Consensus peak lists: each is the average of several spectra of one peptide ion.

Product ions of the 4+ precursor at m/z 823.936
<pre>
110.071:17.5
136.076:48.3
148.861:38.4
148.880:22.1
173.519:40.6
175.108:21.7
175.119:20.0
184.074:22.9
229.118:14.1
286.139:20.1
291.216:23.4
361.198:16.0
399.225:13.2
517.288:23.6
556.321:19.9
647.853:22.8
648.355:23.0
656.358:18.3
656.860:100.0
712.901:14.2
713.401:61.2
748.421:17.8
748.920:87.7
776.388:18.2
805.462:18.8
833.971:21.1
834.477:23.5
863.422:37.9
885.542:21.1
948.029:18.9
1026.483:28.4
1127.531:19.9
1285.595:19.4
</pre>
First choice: (+144.10)-GSK(+144.10)PNLPESNIAIGIDLGTTYSC(+57.02)VGVWR
ID confidence: 0.99
Mods: an iTRAQ 4-plex tag on the N-terminus, an iTRAQ 4-plex tag on K3 and carbamidomethylation on C23; Elemental formula: C140[13C]6H234N38[15N]2O44S; Explained intensity: 75%; Stretches of unproven order: G1-L6, P7-E8, S9-N10, I15-D16, G18-T19, C23-V24, G25-V26
Peak assignments:
<pre>
110.071:17.5 "unknown"
136.076:48.3 "immonium Y"
148.861:38.4 "unknown"
148.880:22.1 "unknown"
173.519:40.6 "unknown"
175.108:21.7 "unknown"
175.119:20.0 "y1"
184.074:22.9 "unknown"
229.118:14.1 "ID internal"
286.139:20.1 "GID internal"
291.216:23.4 "unknown"
361.198:16.0 "y2"
399.225:13.2 "IGID internal"
517.288:23.6 "y4"
556.321:19.9 "b8++"
647.853:22.8 "b10-H2O++"
648.355:23.0 "b10-H2O++ isotope"
656.358:18.3 "unknown"
656.860:100.0 "b10++"
712.901:14.2 "unknown"
713.401:61.2 "b11++"
748.421:17.8 "unknown"
748.920:87.7 "b12++"
776.388:18.2 "y6"
805.462:18.8 "b13++"
833.971:21.1 "b14++"
834.477:23.5 "b14++ isotope"
863.422:37.9 "y7"
885.542:21.1 "b6"
948.029:18.9 "b16++"
1026.483:28.4 "y8"
1127.531:19.9 "y9"
1285.595:19.4 "y11"
</pre>

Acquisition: Organism of origin: Plasmodium falciparum. For these spectra the fragmentation method was HCD.